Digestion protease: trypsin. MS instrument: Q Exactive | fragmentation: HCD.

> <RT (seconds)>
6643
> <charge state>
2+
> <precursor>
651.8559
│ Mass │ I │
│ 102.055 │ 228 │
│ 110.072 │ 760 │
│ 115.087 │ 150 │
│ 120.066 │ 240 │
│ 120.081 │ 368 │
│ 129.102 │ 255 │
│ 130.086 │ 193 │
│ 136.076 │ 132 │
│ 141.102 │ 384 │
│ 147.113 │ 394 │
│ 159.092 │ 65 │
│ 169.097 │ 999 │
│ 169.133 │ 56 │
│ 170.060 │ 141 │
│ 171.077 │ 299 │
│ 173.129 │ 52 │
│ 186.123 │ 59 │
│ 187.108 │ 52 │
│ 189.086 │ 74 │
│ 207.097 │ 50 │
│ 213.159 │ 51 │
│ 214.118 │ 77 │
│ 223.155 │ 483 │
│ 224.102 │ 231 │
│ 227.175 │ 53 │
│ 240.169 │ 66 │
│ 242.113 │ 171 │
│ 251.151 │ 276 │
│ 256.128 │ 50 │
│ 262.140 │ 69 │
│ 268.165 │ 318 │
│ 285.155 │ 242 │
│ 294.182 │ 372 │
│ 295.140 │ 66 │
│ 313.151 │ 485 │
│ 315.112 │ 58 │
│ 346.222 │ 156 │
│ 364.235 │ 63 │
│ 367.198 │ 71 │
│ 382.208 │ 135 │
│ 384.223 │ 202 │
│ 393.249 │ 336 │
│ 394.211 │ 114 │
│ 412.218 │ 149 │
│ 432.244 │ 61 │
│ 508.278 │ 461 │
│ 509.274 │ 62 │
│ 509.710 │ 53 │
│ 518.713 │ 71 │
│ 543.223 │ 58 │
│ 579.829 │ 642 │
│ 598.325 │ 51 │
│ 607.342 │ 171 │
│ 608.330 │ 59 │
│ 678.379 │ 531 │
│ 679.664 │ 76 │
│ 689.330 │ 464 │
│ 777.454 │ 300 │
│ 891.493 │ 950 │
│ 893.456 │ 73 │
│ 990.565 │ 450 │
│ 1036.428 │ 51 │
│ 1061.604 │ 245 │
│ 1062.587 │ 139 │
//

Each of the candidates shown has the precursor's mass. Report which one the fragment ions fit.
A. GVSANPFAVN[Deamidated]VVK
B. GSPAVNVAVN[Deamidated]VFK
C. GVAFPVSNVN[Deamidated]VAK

The peptide is GSPAVNVAVN[Deamidated]VFK (B). b and y ions matched: 2 for A, 14 for B and 2 for C.

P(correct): 0.99
Fragment matches: 120.081 -> imm F; 129.102 -> y1-H2O+; 130.086 -> y1-NH3+; 141.102 -> PA-CO internal; 147.113 -> y1+; 169.097 -> PA internal; 214.118 -> a3+; 224.102 -> b3-H2O+; 242.113 -> b3+; 256.128 -> SPA internal; 268.165 -> PAV internal; 285.155 -> a4+; 294.182 -> y2+; 295.140 -> b4-H2O+; 313.151 -> b4+; 382.208 -> PAVN internal; 384.223 -> a5+; 393.249 -> y3+; 394.211 -> b5-H2O+; 412.218 -> b5+; 508.278 -> y4+; 579.829 -> y11++; 607.342 -> y5+; 678.379 -> y6+; 777.454 -> y7+; 891.493 -> y8+; 990.565 -> y9+; 1061.604 -> y10+